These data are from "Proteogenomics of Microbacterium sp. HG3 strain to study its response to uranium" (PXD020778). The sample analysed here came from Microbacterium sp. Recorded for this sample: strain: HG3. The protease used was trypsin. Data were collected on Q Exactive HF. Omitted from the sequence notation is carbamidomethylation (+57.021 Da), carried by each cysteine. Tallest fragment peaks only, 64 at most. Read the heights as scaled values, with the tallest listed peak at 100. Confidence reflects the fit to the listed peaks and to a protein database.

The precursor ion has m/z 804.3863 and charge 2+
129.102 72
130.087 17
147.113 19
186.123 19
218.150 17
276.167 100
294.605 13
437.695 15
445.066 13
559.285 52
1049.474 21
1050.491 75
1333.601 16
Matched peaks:
276.167  y2
559.285  y5
1049.474  b9
Putative peptide: VRDLYASEDPADTR
Probability: 0.60
Close rivals: none of these - 0.40